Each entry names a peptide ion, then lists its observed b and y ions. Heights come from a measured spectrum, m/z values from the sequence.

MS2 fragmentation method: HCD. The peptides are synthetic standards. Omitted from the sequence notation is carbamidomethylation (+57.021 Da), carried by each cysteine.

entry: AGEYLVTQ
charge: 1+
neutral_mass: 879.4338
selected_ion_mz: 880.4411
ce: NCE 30
masses: [129.066,147.076,248.124,258.108,347.193,421.172,534.256,633.324,734.372]
heights: [9,22,65,70,12,100,95,25,9]
ann: ["b2","y1","y2","b3","y3","b4","b5","b6","b7"]

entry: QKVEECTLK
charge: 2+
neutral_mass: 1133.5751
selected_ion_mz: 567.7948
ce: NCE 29
masses: [147.113,257.161,260.197,356.229,361.245,503.766,521.275,650.318,779.360,878.429,988.477]
heights: [49,3,15,13,5,19,22,32,69,100,5]
ann: ["y1","b2","y2","b3","y3","y8^2+","y4","y5","y6","y7","b8"]

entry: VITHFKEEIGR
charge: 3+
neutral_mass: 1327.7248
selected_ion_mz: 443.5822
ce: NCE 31
masses: [175.119,213.160,232.140,345.224,366.206,439.740,451.266,474.267,508.270,558.793,598.335,603.310,615.336,731.405,878.473,1015.532]
heights: [23,13,11,16,4,9,1,17,54,100,2,24,44,29,45,1]
ann: ["y1","b2","y2","y3","y6^2+","y7^2+","b4","y4","y8^2+","y9^2+","b5","y5","y10^2+","y6","y7","y8"]

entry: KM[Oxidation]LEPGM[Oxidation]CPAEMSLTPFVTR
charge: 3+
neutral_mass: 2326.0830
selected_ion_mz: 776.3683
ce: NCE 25
masses: [175.119,276.167,310.182,360.706,375.235,389.222,410.191,417.248,490.206,518.264,522.303,526.284,538.732,574.251,619.356,638.772,672.339,674.850,704.292,720.404,747.808,754.865,804.350,819.374,833.488,854.874,905.420,920.520,979.405,1051.560,1147.495,1180.603,1251.640,1276.537,1348.693,1708.741]
heights: [5,8,13,7,4,8,9,3,11,69,4,3,9,25,100,50,6,22,20,88,22,13,9,23,40,29,46,78,28,56,7,26,4,11,10,4]
ann: ["y1","y2","y5^2+","y6^2+","y3","b3","b7^2+","y7^2+","b8^2+","b4","y4","y9^2+","b9^2+","b10^2+","y5","b11^2+","b6","y12^2+","b12^2+","y6","b13^2+","y13^2+","b14^2+","b7","y7","b15^2+","y16^2+","y8","b8","y9","b10","y10","y11","b11","y12","b15"]

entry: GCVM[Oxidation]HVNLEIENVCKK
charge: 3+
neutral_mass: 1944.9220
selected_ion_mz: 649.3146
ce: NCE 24
masses: [147.113,218.059,275.208,317.128,324.679,389.200,407.670,435.238,445.742,464.212,510.263,528.734,534.307,566.805,585.276,601.222,623.827,648.350,673.361,700.291,706.818,741.890,756.353,777.392,814.333,815.408,836.368,864.942,890.476,927.418,1019.519,1056.460,1132.603,1169.544,1246.646,1298.587]
heights: [24,64,9,22,21,14,19,24,71,29,23,71,13,16,27,11,14,62,25,16,13,66,10,95,29,90,6,100,81,23,29,68,4,8,7,8]
ann: ["y1","b2","y2","b3","y5^2+","y6^2+","b7^2+","y3","y7^2+","b8^2+","y8^2+","b9^2+","y4","y9^2+","b10^2+","b5","y10^2+","y5","y11^2+","b6","b12^2+","y12^2+","b13^2+","y6","b7","y13^2+","b14^2+","y14^2+","y7","b8","y8","b9","y9","b10","y10","b11"]

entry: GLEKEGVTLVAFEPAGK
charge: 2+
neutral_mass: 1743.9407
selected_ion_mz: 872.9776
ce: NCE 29
masses: [147.113,171.113,204.134,275.171,300.155,372.224,428.250,464.261,501.267,513.795,549.314,557.293,614.314,648.335,713.383,719.372,723.404,787.925,814.430,818.441,927.515,931.525,1026.583,1032.572,1097.620,1131.641,1188.662,1244.688,1317.705,1373.731,1445.800,1541.821]
heights: [5,11,18,5,8,100,8,2,15,3,1,22,9,15,18,33,22,8,7,19,9,12,12,35,8,6,33,5,26,13,5,2]
ann: ["y1","b2","y2","y3","b3","y4","b4","b9^2+","y5","b10^2+","b11^2+","b5","b6","y6","b7","y7","y14^2+","y15^2+","b8","y8","b9","y9","b10","y10","b11","y11","y12","b12","y13","b13","y14","b15"]